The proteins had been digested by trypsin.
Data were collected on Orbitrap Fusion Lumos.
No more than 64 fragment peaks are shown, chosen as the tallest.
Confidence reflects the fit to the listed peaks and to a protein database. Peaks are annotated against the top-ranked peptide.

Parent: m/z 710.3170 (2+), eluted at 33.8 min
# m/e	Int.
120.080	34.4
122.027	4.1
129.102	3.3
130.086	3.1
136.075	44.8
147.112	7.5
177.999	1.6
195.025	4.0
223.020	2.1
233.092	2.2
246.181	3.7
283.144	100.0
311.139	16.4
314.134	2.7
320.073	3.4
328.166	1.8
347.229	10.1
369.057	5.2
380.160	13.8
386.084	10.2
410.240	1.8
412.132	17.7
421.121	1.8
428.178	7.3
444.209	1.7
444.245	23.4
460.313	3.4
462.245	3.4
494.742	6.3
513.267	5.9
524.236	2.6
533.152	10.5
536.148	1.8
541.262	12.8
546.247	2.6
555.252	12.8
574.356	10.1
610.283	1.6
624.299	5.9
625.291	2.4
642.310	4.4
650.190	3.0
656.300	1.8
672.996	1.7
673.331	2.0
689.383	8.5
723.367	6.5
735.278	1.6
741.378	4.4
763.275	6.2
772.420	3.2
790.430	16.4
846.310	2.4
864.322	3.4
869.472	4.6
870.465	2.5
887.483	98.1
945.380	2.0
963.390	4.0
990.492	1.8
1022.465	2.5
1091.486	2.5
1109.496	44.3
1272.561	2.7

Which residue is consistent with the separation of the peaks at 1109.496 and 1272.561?
With a residue mass of 163.063, tyrosine (Y) matches the gap of 163.065.

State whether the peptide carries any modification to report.
Yes: cysteinylation on C3.

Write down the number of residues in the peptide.
Number of residues: 11.

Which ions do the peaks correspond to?
120.080 immonium F, 129.102 y1-H2O, 130.086 y1-NH3, 136.075 immonium Y, 147.112 y1, 246.181 y2, 283.144 a2, 311.139 b2, 314.134 int. PTD, 320.073 int. C(cys)P, 347.229 y3, 386.084 int. YC(cys), 421.121 int. C(cys)PT, 428.178 int. PTDN, 444.209 int. TDNI, 444.245 y8²⁺, 460.313 y4, 533.152 b3, 536.148 int. C(cys)PTD, 541.262 int. PTDNI, 546.247 y9-H2O²⁺, 555.252 y9²⁺, 574.356 y5, 642.310 int. PTDNIT, 689.383 y6, 772.420 y7-H2O, 790.430 y7, 869.472 y8-H2O, 887.483 y8, 1091.486 y9-H2O, 1109.496 y9, 1272.561 y10

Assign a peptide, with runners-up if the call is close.
FYC(cys)PTDNITVK (fairly high)

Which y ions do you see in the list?
y1, y2, y3, y4, y5, y6, y7, y8, y9 and y10.

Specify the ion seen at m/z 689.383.
The signal at m/z 689.383 is annotated y6: the last 6 residues (DNITVK), charge 1+.

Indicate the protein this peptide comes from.
Uncharacterized protein (CTI18_03810, A0A2G8IAH0), residues 102 to 112; the same sequence is also encoded elsewhere (other genes: 9).